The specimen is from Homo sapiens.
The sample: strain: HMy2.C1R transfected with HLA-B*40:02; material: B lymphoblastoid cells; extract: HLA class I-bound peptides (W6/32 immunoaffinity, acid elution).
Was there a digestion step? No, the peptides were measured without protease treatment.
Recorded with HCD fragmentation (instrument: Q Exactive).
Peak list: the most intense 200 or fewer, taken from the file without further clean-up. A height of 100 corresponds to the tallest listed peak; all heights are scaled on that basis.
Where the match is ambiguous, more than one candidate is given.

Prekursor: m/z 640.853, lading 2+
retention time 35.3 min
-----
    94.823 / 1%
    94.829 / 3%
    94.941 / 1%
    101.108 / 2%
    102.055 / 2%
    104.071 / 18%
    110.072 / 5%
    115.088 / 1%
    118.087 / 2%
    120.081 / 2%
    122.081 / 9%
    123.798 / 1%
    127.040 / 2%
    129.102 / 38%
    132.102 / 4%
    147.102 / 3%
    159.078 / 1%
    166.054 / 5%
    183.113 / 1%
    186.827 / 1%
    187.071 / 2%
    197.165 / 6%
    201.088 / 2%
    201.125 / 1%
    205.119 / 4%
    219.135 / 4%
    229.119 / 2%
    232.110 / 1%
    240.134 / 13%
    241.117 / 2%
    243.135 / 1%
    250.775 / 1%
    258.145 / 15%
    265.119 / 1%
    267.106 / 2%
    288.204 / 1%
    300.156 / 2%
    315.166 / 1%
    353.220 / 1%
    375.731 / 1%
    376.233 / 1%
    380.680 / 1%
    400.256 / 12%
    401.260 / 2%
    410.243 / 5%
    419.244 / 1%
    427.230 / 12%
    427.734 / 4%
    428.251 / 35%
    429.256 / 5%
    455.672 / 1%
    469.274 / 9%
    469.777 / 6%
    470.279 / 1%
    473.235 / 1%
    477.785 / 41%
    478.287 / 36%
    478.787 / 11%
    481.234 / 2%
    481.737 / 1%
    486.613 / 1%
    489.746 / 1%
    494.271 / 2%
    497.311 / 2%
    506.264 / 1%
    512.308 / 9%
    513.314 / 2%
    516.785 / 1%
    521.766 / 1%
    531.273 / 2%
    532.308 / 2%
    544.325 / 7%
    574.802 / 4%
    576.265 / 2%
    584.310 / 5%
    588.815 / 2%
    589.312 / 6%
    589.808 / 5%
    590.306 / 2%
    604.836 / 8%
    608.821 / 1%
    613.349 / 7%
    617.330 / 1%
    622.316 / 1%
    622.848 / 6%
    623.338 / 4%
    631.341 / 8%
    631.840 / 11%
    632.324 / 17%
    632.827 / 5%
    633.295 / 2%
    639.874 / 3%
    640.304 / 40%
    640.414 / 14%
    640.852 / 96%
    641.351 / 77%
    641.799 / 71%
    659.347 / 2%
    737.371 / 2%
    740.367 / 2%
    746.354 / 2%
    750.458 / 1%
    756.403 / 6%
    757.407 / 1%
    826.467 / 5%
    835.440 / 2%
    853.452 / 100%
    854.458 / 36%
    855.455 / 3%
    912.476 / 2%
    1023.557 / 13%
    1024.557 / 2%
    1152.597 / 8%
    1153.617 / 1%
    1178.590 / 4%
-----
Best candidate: KEGIPPDQQRL
Confidence: 99%
Mods: none; Elemental formula: C55H93N17O18; Calculated mass: 1279.6884 Da; Intensity explained: 50%; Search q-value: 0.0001; Measured neutral mass: 1279.691 Da; Residues whose order the peaks leave open: none
Interpreted peaks: 853.452 -> y7, 640.852 -> precursor 2+, 641.351 -> precursor 2+ isotope, 854.458 -> y7 isotope, 428.251 -> b4, 258.145 -> b2, 240.134 -> b2-H2O, 1023.557 -> y9, 427.230 -> y7 2+, 400.256 -> a4, 631.840 -> precursor-H2O 2+, 1152.597 -> y10, 544.325 -> y4, 756.403 -> y6, 410.243 -> b4-H2O, 429.256 -> b4 isotope, 132.102 -> y1, 427.734 -> y7 2+ isotope, 855.455 -> y7 2nd isotope, 101.108 -> a1, 1024.557 -> y9 isotope, 835.440 -> y7-H2O, 300.156 -> int(EGI), 187.071 -> int(EG), 659.347 -> y5, 401.260 -> a4 isotope, 241.117 -> b2-NH3, 102.055 -> Imm-E, 757.407 -> y6 isotope, 315.166 -> b3, 159.078 -> int(EG-CO), 288.204 -> y2